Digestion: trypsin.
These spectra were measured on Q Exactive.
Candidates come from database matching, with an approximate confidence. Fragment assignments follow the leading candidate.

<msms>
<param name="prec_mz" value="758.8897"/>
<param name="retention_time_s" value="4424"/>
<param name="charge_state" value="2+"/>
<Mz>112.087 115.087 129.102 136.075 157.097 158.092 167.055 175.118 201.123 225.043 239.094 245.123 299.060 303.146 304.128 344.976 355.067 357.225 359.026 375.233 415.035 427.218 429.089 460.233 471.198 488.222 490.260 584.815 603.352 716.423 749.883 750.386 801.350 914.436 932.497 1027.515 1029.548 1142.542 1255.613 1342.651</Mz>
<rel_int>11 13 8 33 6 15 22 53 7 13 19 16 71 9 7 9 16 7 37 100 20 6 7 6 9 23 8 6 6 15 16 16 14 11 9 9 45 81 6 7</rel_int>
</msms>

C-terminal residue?
It is arginine (R).

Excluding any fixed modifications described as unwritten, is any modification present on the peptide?
Yes. Reportable: cyclisation to pyroglutamate on the N-terminus.

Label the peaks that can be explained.
y3 375.233, b10 1142.542, y1 175.118, y9 1029.548, imm. Y 136.075, b4 488.222, p-NH3²⁺ 750.386, p-H2O²⁺ 749.883, y2-NH3 245.123, y1-NH3 158.092, y6 716.423, b7 801.350, b8 914.436, imm. R-NH3 112.087, y8 932.497, b4-NH3 471.198, b9 1027.515, y4 490.260, internal LS 201.123, a3 304.128, b12 1342.651, y3-H2O 357.225, b11 1255.613, internal PSEL 427.218, y5 603.352, y10-NH3²⁺ 584.815

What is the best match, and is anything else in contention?
(-17.03)-QGYRPSELLDLSR, 0.99

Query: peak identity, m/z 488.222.
The m/z 488.222 peak is b4, meaning the first 4 residues (QGYR), charge 1+.

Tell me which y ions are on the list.
y1, y3, y4, y5, y6, y8 and y9.

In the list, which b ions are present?
b4, b7, b8, b9, b10, b11 and b12.